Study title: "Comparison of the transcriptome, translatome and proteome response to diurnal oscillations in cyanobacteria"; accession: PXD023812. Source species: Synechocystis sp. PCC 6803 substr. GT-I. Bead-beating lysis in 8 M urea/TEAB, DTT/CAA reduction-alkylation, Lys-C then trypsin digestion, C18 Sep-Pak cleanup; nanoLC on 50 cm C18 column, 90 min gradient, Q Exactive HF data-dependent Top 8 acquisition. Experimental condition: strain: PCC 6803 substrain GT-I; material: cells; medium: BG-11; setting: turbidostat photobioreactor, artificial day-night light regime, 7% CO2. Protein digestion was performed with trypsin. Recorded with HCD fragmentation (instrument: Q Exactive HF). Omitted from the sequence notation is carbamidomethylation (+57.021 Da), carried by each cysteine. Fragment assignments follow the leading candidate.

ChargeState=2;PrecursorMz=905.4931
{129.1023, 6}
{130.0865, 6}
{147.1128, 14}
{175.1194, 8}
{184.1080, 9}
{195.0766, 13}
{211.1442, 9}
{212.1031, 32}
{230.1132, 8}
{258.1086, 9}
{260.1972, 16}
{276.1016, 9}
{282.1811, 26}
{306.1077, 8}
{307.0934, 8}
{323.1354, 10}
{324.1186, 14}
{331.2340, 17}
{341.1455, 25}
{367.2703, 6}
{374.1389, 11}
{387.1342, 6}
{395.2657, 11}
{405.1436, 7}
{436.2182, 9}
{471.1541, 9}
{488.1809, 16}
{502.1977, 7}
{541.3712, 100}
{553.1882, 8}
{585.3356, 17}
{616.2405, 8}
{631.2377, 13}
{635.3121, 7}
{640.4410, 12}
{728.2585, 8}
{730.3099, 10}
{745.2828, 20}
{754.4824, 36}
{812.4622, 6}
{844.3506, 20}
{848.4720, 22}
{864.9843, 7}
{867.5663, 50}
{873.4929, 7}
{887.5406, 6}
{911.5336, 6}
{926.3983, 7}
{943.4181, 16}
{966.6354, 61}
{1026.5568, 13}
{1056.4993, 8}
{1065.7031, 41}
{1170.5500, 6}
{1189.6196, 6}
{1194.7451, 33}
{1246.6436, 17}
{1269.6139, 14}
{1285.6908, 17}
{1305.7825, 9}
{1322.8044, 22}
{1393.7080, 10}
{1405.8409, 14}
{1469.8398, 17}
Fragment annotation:
y1-H2O 129.10
y1-NH3 130.09
y1 147.11
a2 184.11
b2-NH3 195.08
int PL 211.14
b2 212.10
int QE-CO 230.11
int QE 258.11
y2 260.20
int M(ox)Q 276.10
int PLA 282.18
b3-H2O 323.14
b3-NH3 324.12
y3 331.23
b3 341.15
int PEM(ox) 374.14
int EM(ox)Q-H2O 387.13
int PLAI 395.27
int EM(ox)Q 405.14
b4-NH3 471.15
b4 488.18
int PEM(ox)Q 502.20
y5 541.37
b5 616.24
int PEM(ox)QE 631.24
y6 640.44
b6-NH3 728.26
int PEM(ox)QEV 730.31
b6 745.28
y7 754.48
b7 844.35
y15++ 848.47
y8 867.57
precursor-CH4SO++ 873.49
b8-NH3 926.40
b8 943.42
y9 966.64
b9 1056.50
y10 1065.70
b10 1170.55
y11 1194.75
b11 1269.61
y12-NH3 1305.78
y12 1322.80
y13-CH4SO 1405.84
y13 1469.84
Assignment: NPEM(ox)QEVVINVPLAIK
Match confidence: confident
PTMs: oxidation on M4 | Formula: C80H136N20O25S | Calculated monoisotopic mass: 1808.9706 Da | Intensity explained: 84% | Bond coverage: 14 of 15 | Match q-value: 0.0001 | Organism: Synechocystis sp. | Precursor neutral mass: 1808.972 Da